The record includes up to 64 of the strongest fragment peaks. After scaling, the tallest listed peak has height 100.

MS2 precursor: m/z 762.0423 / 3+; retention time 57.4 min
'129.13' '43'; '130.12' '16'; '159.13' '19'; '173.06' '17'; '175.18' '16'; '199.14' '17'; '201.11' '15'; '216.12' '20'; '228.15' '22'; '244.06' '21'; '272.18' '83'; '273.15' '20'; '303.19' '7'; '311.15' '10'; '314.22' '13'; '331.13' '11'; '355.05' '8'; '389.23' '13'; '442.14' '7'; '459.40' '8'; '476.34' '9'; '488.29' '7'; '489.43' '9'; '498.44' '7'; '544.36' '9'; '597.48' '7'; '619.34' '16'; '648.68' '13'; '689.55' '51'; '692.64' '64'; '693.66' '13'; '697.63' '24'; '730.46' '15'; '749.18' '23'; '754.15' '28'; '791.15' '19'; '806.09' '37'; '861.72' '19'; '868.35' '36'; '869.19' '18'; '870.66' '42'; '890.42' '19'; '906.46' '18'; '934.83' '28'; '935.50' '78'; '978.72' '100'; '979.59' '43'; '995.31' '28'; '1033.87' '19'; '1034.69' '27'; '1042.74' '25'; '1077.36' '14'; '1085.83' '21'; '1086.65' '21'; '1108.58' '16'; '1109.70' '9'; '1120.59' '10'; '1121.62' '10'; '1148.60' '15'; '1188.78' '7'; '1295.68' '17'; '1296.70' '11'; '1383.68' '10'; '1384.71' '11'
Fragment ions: 389.23 y3 +LEK; 488.29 y4 +V; 1108.58 y9; 648.68 y11^2+ +GM; 1383.68 y12 +S; 692.64 y12^2+; 749.18 y13^2+ +I; 806.09 y14^2+ +N; 870.66 y15^2+ +E; 934.83 y16^2+ +E; 978.72 y17^2+ +S; 1042.74 y18^2+ +Q; 1085.83 y19^2+ +S; 201.11 b2 +LS; 129.13 y1-18; 311.15 b3-18; 173.06 a2; 1109.70 y9 13C; 1384.71 y12 13C
ID: LSQSEENISGMTSFREVLEK - 99%
Formula: C96H158N26O36S; Calculated monoisotopic mass: 2283.1053 Da; Error: -0.1 ppm; Share of listed intensity explained: 36%; Backbone bonds with an ion: 12 of 19; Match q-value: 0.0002; From protein: E3 ubiquitin-protein ligase MYCBP2 (Mycbp2, Q7TPH6); Location: 1642-1661; Organism: Mus musculus

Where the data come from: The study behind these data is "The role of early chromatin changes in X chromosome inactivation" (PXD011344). Derived from Mus musculus. Conditions of this sample: strain: TX1072 female embryonic stem cell line or derived clone; material: embryonic stem cell nuclear extract; extract: anti-FLAG immunoprecipitation, on-bead digest. Protease: trypsin. The peptide ions were fragmented by HCD; the mass spectrometer was Orbitrap Fusion. Expect fragment mass errors of up to 0.5 m/z.